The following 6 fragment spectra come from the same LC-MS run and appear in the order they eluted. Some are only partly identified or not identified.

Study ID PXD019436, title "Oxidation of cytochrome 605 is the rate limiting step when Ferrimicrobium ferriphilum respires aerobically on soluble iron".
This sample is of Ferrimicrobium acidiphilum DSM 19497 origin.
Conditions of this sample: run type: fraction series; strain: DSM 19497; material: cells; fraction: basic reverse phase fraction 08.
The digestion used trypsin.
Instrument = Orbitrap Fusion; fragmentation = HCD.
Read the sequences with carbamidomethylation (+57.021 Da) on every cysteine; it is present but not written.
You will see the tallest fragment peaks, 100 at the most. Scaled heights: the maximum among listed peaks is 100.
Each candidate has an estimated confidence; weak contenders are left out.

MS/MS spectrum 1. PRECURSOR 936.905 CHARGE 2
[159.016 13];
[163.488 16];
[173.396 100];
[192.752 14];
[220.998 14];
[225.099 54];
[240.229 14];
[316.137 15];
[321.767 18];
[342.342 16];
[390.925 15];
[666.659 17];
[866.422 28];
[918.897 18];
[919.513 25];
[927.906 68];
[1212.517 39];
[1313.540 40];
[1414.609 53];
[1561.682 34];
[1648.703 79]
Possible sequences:
  SHSFTTGQ[Deamidated]CPVMSYNR, probable, 85%
Bonds covered: 5 of 15
Order taken from the database: S1-H2, G7-C9, P10-R16
Peak assignments:
y7 866.422
y10 1212.517
y12 1414.609
y13 1561.682
y14 1648.703
b2 225.099
parent-H2O 2+ 927.906

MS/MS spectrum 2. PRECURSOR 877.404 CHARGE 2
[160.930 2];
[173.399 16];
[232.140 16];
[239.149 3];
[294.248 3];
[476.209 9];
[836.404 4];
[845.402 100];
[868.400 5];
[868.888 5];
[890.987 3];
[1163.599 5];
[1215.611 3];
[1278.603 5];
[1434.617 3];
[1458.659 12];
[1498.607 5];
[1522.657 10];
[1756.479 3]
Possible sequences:
  VRPVACFVM[Oxidation]SDEN[Deamidated]GR, uncertain, 55%
Peak assignments:
y2 232.140
y4 476.209
y13 1498.607
b11 1278.603
b13 1522.657
b2-NH3 239.149
b13-CH4SO 1458.659
parent-CH4SO 2+ 845.402
parent-H2O 2+ 868.400
parent-NH3 2+ 868.888

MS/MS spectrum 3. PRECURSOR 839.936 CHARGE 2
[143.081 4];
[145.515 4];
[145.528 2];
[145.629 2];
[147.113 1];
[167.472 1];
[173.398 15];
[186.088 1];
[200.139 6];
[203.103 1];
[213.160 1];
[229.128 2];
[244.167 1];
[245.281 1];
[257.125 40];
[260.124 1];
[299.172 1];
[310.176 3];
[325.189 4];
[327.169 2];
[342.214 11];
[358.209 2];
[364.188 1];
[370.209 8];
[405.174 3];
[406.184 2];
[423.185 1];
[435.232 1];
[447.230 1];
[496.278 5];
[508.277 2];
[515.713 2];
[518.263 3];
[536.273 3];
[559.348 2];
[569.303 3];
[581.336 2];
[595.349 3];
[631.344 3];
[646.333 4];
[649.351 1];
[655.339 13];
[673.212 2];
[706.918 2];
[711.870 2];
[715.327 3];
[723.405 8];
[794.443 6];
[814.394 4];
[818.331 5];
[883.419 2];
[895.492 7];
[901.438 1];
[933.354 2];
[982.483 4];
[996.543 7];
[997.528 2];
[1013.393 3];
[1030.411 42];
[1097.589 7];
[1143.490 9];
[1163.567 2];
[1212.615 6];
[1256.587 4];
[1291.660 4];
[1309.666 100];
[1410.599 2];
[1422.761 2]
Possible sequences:
  AANLPDTTTAGAVSVYK, secure, 99%
Bonds covered: 13 of 16
Cleavage: one end was not made by the enzyme
Order taken from the database: G11-A12, S14-V15
Peak assignments:
y1 147.113
y2 310.176
y4 496.278
y5 595.349
y7 723.405
y8 794.443
y9 895.492
y10 996.543
y11 1097.589
y12 1212.615
y13 1309.666
y13 2+ 655.339
y14 1422.761
b2 143.081
b3 257.125
b4 370.209
y6-NH3 649.351
y13-H2O 1291.660
y13-H2O 2+ 646.333
a3 229.128
a4 342.214
int. AN 186.088
int. TT 203.103
int. ANL 299.172
int. NLP 325.189

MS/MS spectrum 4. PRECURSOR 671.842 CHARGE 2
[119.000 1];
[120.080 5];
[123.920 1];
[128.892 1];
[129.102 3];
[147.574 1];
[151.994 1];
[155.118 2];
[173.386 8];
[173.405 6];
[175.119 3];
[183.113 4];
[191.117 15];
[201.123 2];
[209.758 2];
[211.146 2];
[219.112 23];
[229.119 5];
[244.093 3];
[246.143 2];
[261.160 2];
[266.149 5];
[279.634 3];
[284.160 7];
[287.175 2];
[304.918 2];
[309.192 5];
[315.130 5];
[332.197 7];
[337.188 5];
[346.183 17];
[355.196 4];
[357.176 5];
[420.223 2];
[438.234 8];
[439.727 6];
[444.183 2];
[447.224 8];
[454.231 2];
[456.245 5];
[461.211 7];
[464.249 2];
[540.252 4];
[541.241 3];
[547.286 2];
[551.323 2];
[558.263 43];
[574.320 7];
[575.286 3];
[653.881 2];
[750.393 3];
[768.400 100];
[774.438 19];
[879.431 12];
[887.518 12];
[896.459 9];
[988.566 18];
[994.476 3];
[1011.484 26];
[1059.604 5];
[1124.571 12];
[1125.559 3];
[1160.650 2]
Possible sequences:
  AFLDQPLPN[Deamidated]GNR, secure, 98%
Bonds covered: 8 of 11
Order taken from the database: A1-F2, P6-L7, G10-N11
Peak assignments:
y1 175.119
y3 346.183
y4 461.211
y5 558.263
y7 768.400
y8 896.459
y9 1011.484
y10 1124.571
b2 219.112
b3 332.197
b4 447.224
b5 575.286
y4-NH3 444.183
y5-NH3 541.241
y8-NH3 879.431
a2 191.117
a5 547.286
int. LD-CO 201.123
int. PL 211.146
int. LD 229.119
int. DQ 244.093
int. FL 261.160
int. LDQ 357.176
int. LDQP 454.231
Imm-F 120.080

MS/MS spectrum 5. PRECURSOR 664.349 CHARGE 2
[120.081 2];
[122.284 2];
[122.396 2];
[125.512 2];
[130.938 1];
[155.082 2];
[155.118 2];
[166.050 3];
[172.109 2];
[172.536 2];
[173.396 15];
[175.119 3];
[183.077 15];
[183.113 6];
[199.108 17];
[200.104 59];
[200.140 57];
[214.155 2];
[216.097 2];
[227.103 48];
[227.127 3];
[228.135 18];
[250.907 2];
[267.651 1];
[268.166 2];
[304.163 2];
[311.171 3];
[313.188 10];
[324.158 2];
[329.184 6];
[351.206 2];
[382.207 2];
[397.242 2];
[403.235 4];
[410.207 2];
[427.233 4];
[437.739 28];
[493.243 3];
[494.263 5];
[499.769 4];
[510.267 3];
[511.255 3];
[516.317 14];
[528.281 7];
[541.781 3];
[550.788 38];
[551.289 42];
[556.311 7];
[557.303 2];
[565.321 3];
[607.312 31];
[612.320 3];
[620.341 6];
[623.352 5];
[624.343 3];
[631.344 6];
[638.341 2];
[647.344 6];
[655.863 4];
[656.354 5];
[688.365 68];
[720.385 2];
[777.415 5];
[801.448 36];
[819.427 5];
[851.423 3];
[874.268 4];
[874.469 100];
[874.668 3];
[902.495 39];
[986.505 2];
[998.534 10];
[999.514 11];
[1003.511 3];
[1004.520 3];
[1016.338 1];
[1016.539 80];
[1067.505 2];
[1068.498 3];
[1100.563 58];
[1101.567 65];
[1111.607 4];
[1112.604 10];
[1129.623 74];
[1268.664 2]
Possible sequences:
  NIPEPGIPESFK, secure, 99%
Bonds covered: 6 of 11
Cleavage: one end was not made by the enzyme
Order taken from the database: N1-I2, P8-K12
Peak assignments:
y5 607.312
y6 720.385
y7 777.415
y8 874.469
y8 2+ 437.739
y9 1003.511
y10 1100.563
y10 2+ 550.788
b2 228.135
b5 551.289
y10-H2O 2+ 541.781
a2 200.140
int. PGI 268.166
int. PEP 324.158
int. PEPGI 494.263
Imm-F 120.081
y9 M+1 1004.520
y10 M+1 1101.567

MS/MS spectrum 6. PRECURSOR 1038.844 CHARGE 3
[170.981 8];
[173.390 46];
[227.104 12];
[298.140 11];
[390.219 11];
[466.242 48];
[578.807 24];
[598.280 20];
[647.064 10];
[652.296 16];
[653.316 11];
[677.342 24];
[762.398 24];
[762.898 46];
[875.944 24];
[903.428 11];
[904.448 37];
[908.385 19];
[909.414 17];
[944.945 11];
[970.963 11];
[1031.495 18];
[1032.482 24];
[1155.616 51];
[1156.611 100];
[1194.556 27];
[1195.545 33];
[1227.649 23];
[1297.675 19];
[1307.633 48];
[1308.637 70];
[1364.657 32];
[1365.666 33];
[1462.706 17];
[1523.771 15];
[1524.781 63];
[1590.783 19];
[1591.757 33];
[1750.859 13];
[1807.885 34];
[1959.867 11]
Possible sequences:
  THGAVPNPEQYIGPEPEAAPLEQ[Deamidated]QGLGWK, uncertain, 45%
  THGAVPNPEQYIGPEPEAAPLEQQ[Deamidated]GLGWK, uncertain, 40%
Positional isomers that this scan does not fully resolve.
Peak assignments (top candidate):
y3 390.219
y10 1156.611
y10 2+ 578.807
y11 1227.649
y14 1524.781
y14 2+ 762.898
y16 1750.859
y16 2+ 875.944
y17 1807.885
y17 2+ 904.448
b5 466.242
b7 677.342
b9 903.428
b10 1031.495
b11 1194.556
b12 1307.633
b13 1364.657
b15 1590.783
y25-H2O 2+ 1365.666
b19-H2O 2+ 970.963
int. PE 227.104
int. PEA 298.140
b12 M+1 1308.637